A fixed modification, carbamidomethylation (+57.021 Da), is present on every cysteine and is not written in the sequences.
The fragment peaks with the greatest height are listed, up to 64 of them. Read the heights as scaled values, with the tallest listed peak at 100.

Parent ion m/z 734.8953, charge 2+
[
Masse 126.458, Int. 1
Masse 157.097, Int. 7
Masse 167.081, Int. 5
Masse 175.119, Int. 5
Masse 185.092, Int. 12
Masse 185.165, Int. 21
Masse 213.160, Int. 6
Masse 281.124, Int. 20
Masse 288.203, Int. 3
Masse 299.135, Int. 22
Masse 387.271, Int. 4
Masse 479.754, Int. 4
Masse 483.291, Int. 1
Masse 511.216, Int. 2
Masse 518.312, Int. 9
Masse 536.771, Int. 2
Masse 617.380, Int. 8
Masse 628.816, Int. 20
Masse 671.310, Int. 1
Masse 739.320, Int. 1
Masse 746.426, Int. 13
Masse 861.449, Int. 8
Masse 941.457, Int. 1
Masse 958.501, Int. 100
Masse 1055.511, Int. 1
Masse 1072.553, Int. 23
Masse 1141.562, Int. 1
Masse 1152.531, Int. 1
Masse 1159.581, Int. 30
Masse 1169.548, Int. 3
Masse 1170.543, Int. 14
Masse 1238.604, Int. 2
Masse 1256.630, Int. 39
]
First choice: LVPSNPDEVMVIR 99%
Mods: none
Molecular formula: C64H109N17O20S
Monoisotopic mass: 1467.7755 Da
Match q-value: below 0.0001
Source protein: Beta-lactamase-like protein (SMACR_01340, A0A8S8ZW49)
Location: 106-118
Species: Sordaria macrospora
Order taken from the database: L1-V2
Peak assignments:
- y1, 175.119
- y2, 288.203
- y3, 387.271
- y4, 518.312
- y5, 617.380
- y6, 746.426
- y7, 861.449
- y8, 958.501
- y8++, 479.754
- y9, 1072.553
- y9++, 536.771
- y10, 1159.581
- y11, 1256.630
- y11++, 628.816
- b2, 213.160
- y9-NH3, 1055.511
- y10-H2O, 1141.562
- a2, 185.165
- int. PS-CO, 157.097
- int. PS-H2O, 167.081
- int. PS, 185.092
- int. PSN-H2O, 281.124
- int. PSN, 299.135
- int. PSNPD, 511.216
- int. PDEVMV, 671.310

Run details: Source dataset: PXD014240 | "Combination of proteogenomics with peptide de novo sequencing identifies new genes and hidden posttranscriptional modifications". Sample source (organism): Sordaria macrospora. Recorded for this sample: strain: R19027 (wild type); genotype: wild type; genome: PRJNA391581; material: mycelium; time: 7 days; medium: BMM liquid medium; method: trypsin digestion, pH 8. Digest: trypsin.